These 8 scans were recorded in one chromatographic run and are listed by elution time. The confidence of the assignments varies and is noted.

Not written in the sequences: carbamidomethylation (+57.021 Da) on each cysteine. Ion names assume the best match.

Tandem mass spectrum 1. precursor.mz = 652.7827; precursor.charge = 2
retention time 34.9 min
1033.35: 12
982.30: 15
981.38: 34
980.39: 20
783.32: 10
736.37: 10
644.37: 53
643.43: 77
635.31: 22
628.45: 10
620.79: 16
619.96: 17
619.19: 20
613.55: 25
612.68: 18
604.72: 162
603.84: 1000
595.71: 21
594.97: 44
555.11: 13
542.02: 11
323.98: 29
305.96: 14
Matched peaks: 981.38 y8+; 323.98 b2+; 1033.35 b8+; 603.84 precursor-H3PO4++; 982.30 y8+ iso1
Best match: RS(ph)PTHEMNPR
Est. probability: 90%

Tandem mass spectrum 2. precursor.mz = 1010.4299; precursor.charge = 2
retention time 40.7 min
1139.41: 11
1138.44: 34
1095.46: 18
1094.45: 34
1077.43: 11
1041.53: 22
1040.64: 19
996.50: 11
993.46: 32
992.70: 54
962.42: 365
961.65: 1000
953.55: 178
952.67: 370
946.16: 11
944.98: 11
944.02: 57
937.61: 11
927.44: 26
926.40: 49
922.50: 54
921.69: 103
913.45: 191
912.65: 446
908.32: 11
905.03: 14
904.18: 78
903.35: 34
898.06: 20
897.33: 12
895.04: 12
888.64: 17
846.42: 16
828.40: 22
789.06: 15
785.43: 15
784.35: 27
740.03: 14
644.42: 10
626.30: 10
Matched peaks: 926.40 y8+; 1041.53 y9+; 1138.44 y10+; 1094.45 b10+; 828.40 y8-H3PO4+; 784.35 b8-H3PO4+; 996.50 b10-H3PO4+; 961.65 precursor-H3PO4++; 785.43 b8-H3PO4+ iso1; 927.44 y8+ iso1; 1095.46 b10+ iso1; 1139.41 y10+ iso1
Best match: NSLETVGT(ph)PDS(ph)GRGRGEK
Est. probability: 65%
Not ruled out: NSLET(ph)VGTPDS(ph)GRGRGEK (15%); NS(ph)LETVGTPDS(ph)GRGRGEK (10%)
The site of the modification is ambiguous.

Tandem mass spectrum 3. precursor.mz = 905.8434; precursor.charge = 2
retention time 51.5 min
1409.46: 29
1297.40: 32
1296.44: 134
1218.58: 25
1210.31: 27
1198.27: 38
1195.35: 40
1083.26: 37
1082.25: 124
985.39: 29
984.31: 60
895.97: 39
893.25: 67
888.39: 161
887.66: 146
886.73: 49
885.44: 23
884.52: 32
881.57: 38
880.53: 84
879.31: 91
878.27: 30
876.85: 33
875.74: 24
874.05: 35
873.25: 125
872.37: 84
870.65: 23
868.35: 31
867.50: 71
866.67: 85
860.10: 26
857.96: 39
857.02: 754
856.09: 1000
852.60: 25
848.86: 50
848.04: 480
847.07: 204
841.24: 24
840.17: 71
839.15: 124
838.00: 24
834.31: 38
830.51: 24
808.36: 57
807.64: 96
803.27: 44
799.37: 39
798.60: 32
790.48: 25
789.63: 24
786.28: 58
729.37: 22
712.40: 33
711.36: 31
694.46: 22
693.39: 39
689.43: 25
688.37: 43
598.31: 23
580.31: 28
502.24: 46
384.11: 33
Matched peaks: 786.28 y6+; 1082.25 y8+; 1195.35 y9+; 1296.44 y10+; 1409.46 y11+; 729.37 b7+; 688.37 y6-H3PO4+; 803.27 y7-H3PO4+; 984.31 y8-H3PO4+; 384.11 b4-H2O+; 711.36 b7-H2O+; 712.40 b7-NH3+; 689.43 y6-H3PO4+ iso1; 985.39 y8-H3PO4+ iso1; 1083.26 y8+ iso1; 1297.40 y10+ iso1
Best match: ENSALTLT(ph)DS(ph)DNENK
Est. probability: 99%

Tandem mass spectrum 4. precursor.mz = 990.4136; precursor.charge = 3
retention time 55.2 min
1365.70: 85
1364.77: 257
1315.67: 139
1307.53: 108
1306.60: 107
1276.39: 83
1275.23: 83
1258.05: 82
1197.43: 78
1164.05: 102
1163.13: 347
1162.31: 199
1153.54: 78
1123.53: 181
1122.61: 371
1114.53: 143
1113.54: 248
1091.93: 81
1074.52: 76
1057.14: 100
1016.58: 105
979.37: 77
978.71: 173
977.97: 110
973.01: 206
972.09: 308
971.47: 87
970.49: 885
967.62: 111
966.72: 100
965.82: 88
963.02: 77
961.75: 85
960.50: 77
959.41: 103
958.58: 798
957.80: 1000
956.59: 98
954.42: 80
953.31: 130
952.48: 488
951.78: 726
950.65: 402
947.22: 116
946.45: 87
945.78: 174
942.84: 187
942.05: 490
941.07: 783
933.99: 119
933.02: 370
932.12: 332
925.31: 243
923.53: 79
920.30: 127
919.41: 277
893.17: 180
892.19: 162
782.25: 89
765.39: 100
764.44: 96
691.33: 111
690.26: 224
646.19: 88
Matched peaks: 690.26 y6+; 970.49 y8+; 965.82 y17++; 1016.58 y18++; 1122.61 y20++; 1307.53 y23++; 1364.77 y24++; 1057.14 b19++; 967.62 y18-H3PO4++; 1258.05 y23-H3PO4++; 1315.67 y24-H3PO4++; 951.78 b18-H3PO4++; 957.80 precursor-H3PO4+++; 691.33 y6+ iso1; 971.47 y8+ iso1
Best match: LQDS(ph)SDPDTGSEEEVSSRLS(ph)PPHSPR
Est. probability: 25%
Not ruled out: LQDSS(ph)DPDTGSEEEVSSRLS(ph)PPHSPR (20%); LQDSSDPDTGSEEEVSSRLS(ph)PPHS(ph)PR (15%); LQDS(ph)SDPDTGSEEEVSSRLSPPHS(ph)PR (5%)
The site of the modification is ambiguous.

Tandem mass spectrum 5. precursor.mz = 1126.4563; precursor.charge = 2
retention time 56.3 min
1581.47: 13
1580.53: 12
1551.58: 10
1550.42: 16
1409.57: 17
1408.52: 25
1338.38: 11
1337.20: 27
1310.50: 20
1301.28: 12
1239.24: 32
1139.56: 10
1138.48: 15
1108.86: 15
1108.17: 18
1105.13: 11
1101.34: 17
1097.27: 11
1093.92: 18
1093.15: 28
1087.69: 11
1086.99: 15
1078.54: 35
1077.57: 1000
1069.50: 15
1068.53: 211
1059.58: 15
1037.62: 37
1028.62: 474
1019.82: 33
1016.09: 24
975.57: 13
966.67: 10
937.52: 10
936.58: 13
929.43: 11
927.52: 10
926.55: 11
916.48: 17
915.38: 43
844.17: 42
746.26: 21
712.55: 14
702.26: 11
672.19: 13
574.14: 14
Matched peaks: 844.17 y7+; 1016.09 y9+; 1337.20 y12+; 915.38 b9+; 1408.52 b14+; 574.14 y5-H3PO4+; 746.26 y7-H3PO4+; 1239.24 y12-H3PO4+; 1138.48 b12-H3PO4+; 1310.50 b14-H3PO4+; 1077.57 precursor-H3PO4++; 916.48 b9+ iso1; 1139.56 b12-H3PO4+ iso1; 1338.38 y12+ iso1; 1409.57 b14+ iso1
Best match: FGEAVVVGRPGS(ph)GDGDSDQS(ph)R
Est. probability: 45%
Not ruled out: FGEAVVVGRPGS(ph)GDGDS(ph)DQSR (45%)
The site of the modification is ambiguous.

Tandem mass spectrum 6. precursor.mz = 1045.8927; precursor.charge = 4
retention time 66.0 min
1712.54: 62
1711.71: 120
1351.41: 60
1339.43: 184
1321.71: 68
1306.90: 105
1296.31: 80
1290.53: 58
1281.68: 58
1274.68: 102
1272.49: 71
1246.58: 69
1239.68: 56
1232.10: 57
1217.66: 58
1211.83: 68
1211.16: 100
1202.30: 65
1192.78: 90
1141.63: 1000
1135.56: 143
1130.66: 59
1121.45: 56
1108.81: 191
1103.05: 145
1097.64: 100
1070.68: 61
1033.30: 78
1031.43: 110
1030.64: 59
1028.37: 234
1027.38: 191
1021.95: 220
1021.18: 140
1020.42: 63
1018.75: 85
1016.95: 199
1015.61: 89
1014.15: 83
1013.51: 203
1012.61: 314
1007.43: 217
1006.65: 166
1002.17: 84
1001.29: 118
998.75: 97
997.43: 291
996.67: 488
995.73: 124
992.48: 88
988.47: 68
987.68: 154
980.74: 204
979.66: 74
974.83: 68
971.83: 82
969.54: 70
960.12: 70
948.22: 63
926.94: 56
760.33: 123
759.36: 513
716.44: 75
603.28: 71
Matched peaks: nothing assigned
Best match: unknown

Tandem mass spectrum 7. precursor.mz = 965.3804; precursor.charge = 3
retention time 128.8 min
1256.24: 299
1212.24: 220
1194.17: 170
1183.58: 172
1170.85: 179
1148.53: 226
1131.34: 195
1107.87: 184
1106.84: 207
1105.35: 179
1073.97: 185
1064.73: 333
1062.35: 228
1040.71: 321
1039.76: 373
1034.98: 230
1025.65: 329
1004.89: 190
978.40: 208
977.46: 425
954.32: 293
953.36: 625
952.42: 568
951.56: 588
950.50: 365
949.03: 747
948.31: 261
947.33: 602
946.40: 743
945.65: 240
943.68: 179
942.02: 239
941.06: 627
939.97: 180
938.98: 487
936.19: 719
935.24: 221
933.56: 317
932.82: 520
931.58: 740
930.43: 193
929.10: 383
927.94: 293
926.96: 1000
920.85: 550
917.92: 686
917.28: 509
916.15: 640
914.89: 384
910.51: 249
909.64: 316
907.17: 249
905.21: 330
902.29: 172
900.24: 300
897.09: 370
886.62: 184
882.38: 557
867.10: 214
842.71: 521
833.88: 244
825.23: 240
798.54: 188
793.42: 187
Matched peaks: 977.46 y10+; 1105.35 y11+; 882.38 y16++; 1039.76 y18++; 1256.24 y22++; 978.40 y10+ iso1
Best match: AVNVSEESEWTENS(ph)FQGGQEDGGDDK
Est. probability: 40%
Not ruled out: AVNVSEESEWT(ph)ENSFQGGQEDGGDDK (20%); AVNVS(ph)EESEWTENSFQGGQEDGGDDK (20%); AVNVSEES(ph)EWTENSFQGGQEDGGDDK (10%)
The site of the modification is ambiguous.

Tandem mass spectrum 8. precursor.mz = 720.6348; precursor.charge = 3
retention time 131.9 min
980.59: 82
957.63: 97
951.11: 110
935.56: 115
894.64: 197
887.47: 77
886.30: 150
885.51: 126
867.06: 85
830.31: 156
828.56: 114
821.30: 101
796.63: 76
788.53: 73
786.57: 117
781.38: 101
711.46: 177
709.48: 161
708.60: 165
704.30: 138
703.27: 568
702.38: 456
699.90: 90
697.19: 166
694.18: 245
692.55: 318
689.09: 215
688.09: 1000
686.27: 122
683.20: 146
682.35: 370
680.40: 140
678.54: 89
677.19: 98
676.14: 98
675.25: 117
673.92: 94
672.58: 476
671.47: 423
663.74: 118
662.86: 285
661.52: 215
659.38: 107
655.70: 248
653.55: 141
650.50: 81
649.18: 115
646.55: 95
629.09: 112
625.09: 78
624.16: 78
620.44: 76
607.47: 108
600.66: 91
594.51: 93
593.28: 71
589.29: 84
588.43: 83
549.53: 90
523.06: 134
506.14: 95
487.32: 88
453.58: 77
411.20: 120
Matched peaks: 487.32 y4+; 588.43 y5+; 703.27 y6+; 894.64 y15++; 951.11 y16++; 682.35 y18+++; 655.70 b12++; 680.40 b13-H3PO4++; 788.53 b15-H3PO4++; 830.31 b8+ or y14++; 688.09 precursor-H3PO4+++; 704.30 y6+ iso1
Best match: DSGLEDGRES(ph)PSFDTPSQR
Est. probability: 80%
Not ruled out: DS(ph)GLEDGRESPSFDTPSQR (5%)
The site of the modification is ambiguous.

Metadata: Taxonomy: Mus musculus. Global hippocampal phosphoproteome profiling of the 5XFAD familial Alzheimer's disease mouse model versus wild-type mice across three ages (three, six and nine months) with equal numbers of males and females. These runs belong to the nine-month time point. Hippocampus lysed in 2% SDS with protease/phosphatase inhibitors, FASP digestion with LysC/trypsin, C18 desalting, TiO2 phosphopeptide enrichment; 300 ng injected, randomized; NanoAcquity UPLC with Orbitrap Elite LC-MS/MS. Recorded for this sample: material: hippocampus; time: 9 months of age; extract: TiO2-enriched phosphopeptides. The peptides result from digestion with trypsin. Instrument: LTQ Orbitrap Elite; fragmentation: CID. Fragment masses are of low resolution, good to about 0.5 m/z.